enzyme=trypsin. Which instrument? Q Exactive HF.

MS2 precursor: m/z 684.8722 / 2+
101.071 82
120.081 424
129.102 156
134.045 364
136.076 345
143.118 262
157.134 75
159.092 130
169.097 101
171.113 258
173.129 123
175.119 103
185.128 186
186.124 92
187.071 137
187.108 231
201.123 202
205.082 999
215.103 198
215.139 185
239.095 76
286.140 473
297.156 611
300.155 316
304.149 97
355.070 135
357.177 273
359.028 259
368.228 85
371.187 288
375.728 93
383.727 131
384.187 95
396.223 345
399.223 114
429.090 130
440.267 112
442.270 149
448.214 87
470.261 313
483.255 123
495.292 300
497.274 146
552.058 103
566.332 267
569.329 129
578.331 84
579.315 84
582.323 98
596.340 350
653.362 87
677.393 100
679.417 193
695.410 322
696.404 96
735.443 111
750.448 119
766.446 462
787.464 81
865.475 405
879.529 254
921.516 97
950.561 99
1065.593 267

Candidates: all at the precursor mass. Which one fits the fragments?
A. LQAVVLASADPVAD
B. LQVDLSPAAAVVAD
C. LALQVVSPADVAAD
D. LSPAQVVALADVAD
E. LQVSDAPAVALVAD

D

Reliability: 0.99
Interpreted peaks: imm(Q) = 101.071 | y1 = 134.045 | a2 = 173.129 | y2-H2O = 187.071 | b2 = 201.123 | y2 = 205.082 | y3-H2O = 286.140 | PAQ internal = 297.156 | LAD internal = 300.155 | y3 = 304.149 | ADVA internal = 357.177 | SPAQ internal = 384.187 | PAQV internal = 396.223 | LADV internal = 399.223 | PAQVV internal = 495.292 | b5 = 497.274 | PAQVVA internal = 566.332 | b6-H2O = 578.331 | b6-NH3 = 579.315 | b6 = 596.340 | b7-H2O = 677.393 | b7 = 695.410 | b8 = 766.446 | b9 = 879.529 | b10 = 950.561 | b11 = 1065.593